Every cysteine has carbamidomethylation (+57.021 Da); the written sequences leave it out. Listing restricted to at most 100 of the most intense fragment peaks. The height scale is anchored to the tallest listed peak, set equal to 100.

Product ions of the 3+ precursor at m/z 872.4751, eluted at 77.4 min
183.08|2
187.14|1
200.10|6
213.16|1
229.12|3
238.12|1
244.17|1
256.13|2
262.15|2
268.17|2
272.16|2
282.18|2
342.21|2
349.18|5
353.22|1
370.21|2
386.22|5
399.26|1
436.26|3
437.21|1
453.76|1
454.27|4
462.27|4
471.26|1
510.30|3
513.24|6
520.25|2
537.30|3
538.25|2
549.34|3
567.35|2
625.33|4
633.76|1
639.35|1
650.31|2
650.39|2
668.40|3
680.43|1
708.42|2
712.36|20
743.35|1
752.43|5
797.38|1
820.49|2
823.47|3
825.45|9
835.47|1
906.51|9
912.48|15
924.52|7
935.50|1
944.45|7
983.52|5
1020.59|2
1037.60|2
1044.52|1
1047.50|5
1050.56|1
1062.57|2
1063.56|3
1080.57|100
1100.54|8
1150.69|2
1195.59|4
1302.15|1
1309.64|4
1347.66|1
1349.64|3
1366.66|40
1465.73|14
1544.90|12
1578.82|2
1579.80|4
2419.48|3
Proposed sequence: AQGITPALATILVGNDPASLSYISSR, high
PTMs: none
Calculated mass: 2614.3966 Da
Precursor error: +2.6 ppm
Intensity explained: 74%
Backbone bonds with an ion: 21 of 25
Source protein: Bifunctional protein FolD (folD, A0A0B7GUD2)
Observed mass: 2614.403 Da
Order not shown by the fragments: A1-Q2, G3-I4, P6-A7, S25-R26
Peak identities:
- y10, 1080.57
- y13, 1366.66
- y6, 712.36
- y8, 912.48
- y14, 1465.73
- b10-H2O, 906.51
- y7, 825.45
- b10, 924.52
- b2, 200.10
- y9, 983.52
- y3, 349.18
- b8, 752.43
- internal PALAT, 454.27
- y5, 625.33
- y12, 1309.64
- y4, 462.27
- y11, 1195.59
- y13-NH3, 1349.64
- b9, 823.47
- internal GIT, 272.16
- b2-NH3, 183.08
- y15, 1578.82
- y10-H2O, 1062.57
- internal PALATI, 567.35
- internal PAS, 256.13
- b4, 370.21
- b12, 1150.69
- a4, 342.21
- y2, 262.15
- internal PAL, 282.18
- b11, 1037.60
- internal PAS-H2O, 238.12
- b5, 471.26
- b7, 639.35
- internal LV, 213.16
- internal LATI, 399.26
- internal PALA, 353.22

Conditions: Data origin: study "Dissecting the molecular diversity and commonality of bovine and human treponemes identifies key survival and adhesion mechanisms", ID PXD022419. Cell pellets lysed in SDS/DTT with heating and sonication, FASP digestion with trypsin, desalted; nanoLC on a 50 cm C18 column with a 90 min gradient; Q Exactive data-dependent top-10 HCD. Sample details: organism: Treponema phagedenis; material: cell pellet. Digestion: trypsin. The measurements were made on Q Exactive.